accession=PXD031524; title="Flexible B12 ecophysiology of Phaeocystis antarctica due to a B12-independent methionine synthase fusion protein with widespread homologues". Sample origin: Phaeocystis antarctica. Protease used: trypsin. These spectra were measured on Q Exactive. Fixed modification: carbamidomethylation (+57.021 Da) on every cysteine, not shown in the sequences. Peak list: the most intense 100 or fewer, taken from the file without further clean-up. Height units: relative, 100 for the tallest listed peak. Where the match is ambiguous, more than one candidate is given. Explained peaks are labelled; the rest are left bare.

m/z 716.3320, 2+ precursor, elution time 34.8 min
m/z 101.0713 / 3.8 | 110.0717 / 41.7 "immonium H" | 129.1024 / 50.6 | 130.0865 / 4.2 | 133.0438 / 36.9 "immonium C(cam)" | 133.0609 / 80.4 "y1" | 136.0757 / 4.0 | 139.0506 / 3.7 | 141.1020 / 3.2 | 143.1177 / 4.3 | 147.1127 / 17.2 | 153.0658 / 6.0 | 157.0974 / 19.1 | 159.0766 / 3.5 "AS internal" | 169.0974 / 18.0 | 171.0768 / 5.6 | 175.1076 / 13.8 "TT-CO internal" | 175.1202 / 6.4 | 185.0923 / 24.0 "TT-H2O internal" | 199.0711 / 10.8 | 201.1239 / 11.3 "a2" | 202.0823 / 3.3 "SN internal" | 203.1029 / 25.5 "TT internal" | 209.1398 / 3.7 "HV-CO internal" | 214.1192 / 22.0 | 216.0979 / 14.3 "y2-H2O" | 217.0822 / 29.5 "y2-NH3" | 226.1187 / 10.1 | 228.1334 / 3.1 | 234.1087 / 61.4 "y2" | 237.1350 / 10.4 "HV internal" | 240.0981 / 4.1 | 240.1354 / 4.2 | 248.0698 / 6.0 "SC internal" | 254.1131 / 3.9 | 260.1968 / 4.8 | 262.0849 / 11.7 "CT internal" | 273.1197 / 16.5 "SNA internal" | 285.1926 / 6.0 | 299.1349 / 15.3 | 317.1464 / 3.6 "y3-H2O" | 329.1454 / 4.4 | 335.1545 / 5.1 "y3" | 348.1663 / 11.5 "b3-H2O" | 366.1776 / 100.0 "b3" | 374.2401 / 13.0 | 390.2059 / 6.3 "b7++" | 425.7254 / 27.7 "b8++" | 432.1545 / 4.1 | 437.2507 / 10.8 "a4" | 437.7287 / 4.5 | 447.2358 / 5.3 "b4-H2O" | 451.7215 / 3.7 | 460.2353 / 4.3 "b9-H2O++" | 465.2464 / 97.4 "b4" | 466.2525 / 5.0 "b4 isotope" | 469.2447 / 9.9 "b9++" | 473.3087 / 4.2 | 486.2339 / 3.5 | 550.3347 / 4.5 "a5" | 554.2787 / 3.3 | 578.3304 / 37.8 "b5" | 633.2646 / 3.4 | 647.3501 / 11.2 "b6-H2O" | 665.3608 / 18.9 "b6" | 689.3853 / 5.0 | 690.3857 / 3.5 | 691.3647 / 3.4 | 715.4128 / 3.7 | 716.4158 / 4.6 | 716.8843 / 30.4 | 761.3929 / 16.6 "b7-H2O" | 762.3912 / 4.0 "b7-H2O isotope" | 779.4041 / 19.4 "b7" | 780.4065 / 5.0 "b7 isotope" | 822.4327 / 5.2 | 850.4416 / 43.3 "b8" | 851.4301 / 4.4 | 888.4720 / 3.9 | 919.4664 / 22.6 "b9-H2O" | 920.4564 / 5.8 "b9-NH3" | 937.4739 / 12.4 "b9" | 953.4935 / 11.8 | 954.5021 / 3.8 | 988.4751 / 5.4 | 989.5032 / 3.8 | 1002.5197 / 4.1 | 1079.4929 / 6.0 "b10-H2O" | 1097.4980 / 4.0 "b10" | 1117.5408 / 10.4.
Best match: DIHVLSNASCTTN
Certainty: 99%
Not ruled out: n/a
Precursor mass error: +2.4 ppm
Matched intensity: 70%
Protein: Glyceraldehyde-3-phosphate dehydrogenase (PANT1444_LOCUS10261, A0A7S0ELY2)
Residues: 145-157
Species: Phaeocystis antarctica
Precursor neutral mass: 1430.649 Da
Order not fixed by the main ion series: D1-H3